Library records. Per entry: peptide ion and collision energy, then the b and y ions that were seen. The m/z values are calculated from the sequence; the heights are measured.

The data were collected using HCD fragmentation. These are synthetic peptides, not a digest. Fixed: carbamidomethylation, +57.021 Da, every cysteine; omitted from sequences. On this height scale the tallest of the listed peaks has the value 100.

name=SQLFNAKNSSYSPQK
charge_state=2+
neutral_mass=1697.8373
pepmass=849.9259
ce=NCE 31
mass/charge	Height	assignment
216.098	100	b2
372.224	84	y3
329.182	60	b3
1223.601	50	y11
742.381	48	y13++
910.427	36	y8
1109.559	35	y10
685.839	34	y12++
1038.521	31	y9
459.256	31	y4
1370.670	27	y12
147.113	22	y1
661.330	18	b6
796.384	18	y7
1327.628	17	b12
1483.754	12	y13
612.304	12	y11++
622.320	10	y5
709.352	10	y6
476.250	10	b4
275.171	7	y2
903.468	7	b8
1077.532	6	b10
1240.596	3	b11
806.410	3	y14++
590.293	3	b5
990.500	3	b9
789.425	2	b7

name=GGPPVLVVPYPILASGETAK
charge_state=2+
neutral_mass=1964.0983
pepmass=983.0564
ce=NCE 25
mass/charge	Height	assignment
1246.668	100	y12
719.445	90	b8
620.377	72	b7
521.308	59	b6
1345.736	44	y13
408.224	37	b5
1444.805	25	y14
986.552	11	y10
1557.889	8	y15
877.509	8	y17++
663.331	4	y7
592.294	4	y6
776.415	4	y8
319.198	4	y3
218.150	4	y2
147.113	3	y1
212.103	3	b3
309.156	3	b4
979.561	3	b10
505.262	3	y5
1149.615	2	y11
673.372	2	y13++

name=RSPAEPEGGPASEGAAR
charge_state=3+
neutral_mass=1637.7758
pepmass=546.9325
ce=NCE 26
mass/charge	Height	assignment
541.273	100	b5
379.693	79	y8++
549.762	56	y12++
881.411	44	b9
590.289	41	y6
758.379	38	y8
872.422	28	y10
767.368	23	b7
374.215	21	y4
503.257	18	y5
441.209	16	b9++
661.326	15	y7
408.204	14	y9++
824.390	12	b8
412.230	11	b4
412.698	11	b8++
525.254	9	b11++
436.715	9	y10++
815.401	9	y9
489.736	7	b10++
319.666	6	b6++
1001.465	6	y11
384.188	5	b7++
568.770	4	b12++
1049.501	3	b11
1098.517	3	y12
317.193	3	y3
271.140	3	b5++
175.119	2	y1
246.156	2	y2
244.140	2	b2
697.321	1	b15++
698.329	1	y15++
295.648	1	y6++
633.291	1	b13++
661.802	1	b14++
341.193	1	b3
638.326	1	b6

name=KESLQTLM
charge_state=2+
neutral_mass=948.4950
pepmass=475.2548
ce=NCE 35
mass/charge	Height	assignment
150.058	100	y1
687.367	55	b6
586.320	32	b5
458.261	24	b4
263.142	17	y2
800.451	13	b7
293.663	11	b5++
258.145	8	b2
345.177	7	b3
344.187	7	b6++

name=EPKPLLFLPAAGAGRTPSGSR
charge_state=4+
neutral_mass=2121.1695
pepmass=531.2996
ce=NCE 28
mass/charge	Height	assignment
592.810	100	y13++
395.543	57	y13+++
508.765	17	y11++
544.284	14	y12++
473.247	13	y10++
825.487	6	b7
938.571	5	b8
649.352	4	y14++
433.237	3	y14+++
678.419	2	b6
722.886	2	y15++
444.736	1	y9++
413.247	1	b7++
409.217	1	y8++
469.789	1	b8++
175.119	1	y1
503.257	1	y5
604.305	1	y6
518.315	1	b9++
589.353	1	b11++
553.834	1	b10++
565.334	1	b5
227.103	1	b2

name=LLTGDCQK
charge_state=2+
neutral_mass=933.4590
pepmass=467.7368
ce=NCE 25
mass/charge	Height	assignment
708.298	100	y6
227.175	24	b2
607.250	17	y5
821.382	11	y7
550.229	7	y4
354.653	7	y6++
435.202	6	y3
328.223	3	b3
411.195	2	y7++
275.171	2	y2
147.113	1	y1